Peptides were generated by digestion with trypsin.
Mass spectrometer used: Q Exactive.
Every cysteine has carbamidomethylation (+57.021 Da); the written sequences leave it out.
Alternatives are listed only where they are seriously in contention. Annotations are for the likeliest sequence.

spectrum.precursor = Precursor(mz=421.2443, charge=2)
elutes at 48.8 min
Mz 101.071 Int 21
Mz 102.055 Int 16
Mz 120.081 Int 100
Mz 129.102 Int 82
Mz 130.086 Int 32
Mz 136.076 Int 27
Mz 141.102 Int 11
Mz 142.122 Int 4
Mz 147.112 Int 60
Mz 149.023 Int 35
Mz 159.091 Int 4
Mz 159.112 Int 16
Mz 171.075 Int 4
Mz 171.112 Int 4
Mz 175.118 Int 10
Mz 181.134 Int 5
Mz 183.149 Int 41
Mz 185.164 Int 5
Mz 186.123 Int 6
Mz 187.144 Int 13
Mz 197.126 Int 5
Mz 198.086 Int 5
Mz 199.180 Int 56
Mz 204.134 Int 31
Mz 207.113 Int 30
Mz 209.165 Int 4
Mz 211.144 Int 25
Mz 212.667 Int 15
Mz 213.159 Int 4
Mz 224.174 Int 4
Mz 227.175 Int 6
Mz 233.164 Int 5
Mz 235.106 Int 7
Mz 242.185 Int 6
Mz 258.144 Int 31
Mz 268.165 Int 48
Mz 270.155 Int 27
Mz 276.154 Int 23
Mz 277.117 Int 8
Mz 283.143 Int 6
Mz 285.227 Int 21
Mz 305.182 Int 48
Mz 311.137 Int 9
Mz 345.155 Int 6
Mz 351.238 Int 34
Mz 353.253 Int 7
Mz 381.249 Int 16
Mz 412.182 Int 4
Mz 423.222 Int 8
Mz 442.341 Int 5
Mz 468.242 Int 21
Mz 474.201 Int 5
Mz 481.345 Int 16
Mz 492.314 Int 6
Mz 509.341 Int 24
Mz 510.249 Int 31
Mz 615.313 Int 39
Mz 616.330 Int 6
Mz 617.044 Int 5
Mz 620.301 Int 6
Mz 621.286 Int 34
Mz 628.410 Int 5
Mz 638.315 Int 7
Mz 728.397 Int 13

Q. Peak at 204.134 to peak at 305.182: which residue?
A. The interval measures 101.048 and matches threonine (T), residue mass 101.048.

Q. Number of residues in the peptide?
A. 7 residues in total.

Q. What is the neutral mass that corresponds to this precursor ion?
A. The value is 840.474 Da, the product of (m/z − 1.00728) and 2.

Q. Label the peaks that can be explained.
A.
147.11 y1+
204.13 y2+
305.18 y3+
468.24 y4+
615.31 y5+
728.40 y6+
227.18 b2+
129.10 y1-H2O+
130.09 y1-NH3+
186.12 y2-H2O+
209.17 b2-H2O+
199.18 a2+
120.08 imm(F)
136.08 imm(Y)

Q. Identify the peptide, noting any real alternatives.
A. ILFYTGK
Assignment confidence: 99%

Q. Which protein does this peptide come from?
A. Elongation factor G (fusA-1, S6A309, Treponema pedis), residues 29 to 35; number of other genes with the same peptide: 2.

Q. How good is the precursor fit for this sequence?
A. Calculated m/z: 421.2445; error: -0.6 ppm.

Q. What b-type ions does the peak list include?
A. b2.

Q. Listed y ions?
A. y1, y2, y3, y4, y5 and y6.